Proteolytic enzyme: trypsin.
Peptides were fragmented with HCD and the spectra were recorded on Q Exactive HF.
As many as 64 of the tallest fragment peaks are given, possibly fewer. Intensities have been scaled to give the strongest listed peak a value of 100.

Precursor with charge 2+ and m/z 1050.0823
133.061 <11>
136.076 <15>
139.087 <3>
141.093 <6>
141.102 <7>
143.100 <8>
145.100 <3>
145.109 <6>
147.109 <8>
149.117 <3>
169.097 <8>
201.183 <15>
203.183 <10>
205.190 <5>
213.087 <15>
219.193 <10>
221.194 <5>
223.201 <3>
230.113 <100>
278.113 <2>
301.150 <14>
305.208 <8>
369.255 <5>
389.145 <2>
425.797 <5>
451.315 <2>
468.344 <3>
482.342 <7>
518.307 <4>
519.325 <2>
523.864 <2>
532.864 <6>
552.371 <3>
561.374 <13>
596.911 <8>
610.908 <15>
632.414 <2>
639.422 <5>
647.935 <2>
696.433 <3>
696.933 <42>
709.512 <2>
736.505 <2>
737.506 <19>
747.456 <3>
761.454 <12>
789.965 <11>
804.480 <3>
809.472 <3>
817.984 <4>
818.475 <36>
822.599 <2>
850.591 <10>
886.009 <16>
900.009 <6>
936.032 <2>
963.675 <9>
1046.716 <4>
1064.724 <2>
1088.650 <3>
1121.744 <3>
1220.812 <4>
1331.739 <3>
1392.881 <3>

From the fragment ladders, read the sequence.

Neutral precursor mass: 2098.150 Da, from m/z 1050.0823 at charge 2+.

The y-ion series, read from the C-terminus, with a start of 19.018 (water plus a proton):
y1 133.061: +114.043 = N
y2 230.113: +97.052 = P
y3 301.150: +71.037 = A
The last y ion falls 1798.01 short of MH+, which corresponds to a gap of unknown composition

b ladder as read from the N-terminus, with a proton (1.007) as the base:
b1 737.506: +736.499 = K(+304.21) with the terminal +304.21
b2 850.591: +113.085 = L/I
b3 963.675: +113.084 = L/I
b4 1064.724: +101.049 = T
b5 1121.744: +57.020 = G
b6 1220.812: +99.068 = V

Joining the ladders at b 1220.812 and y 301.150: 578.20 = a gap of unknown composition

Sequence with mass gaps: [iTRAQ8plex]-K[iTRAQ8plex]LLTGV<gap 578.20>APN. L is written for L/I.

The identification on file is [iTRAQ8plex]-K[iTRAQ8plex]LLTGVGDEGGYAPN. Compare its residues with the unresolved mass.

GDEGGY weighs 578.197, for the gap of 578.20.
Peptide mass: 2098.152 Da (calculated).

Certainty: 99%
Fragment assignments:
230.113,y2
696.933,b8(2+)
818.475,b11(2+)
737.506,b1
213.087,y2-17
136.076,immonium Y
301.150,y3
761.454,b9(2+)
789.965,b10(2+)
133.061,y1
850.591,b2
963.675,b3
169.097,internal AP
141.102,internal AP-28
900.009,b12(2+)
639.422,b7(2+)
1046.716,b4-18
1220.812,b6
1121.744,b5
809.472,b11-18(2+)
822.599,a2
278.113,internal GGY
1064.724,b4
709.512,a1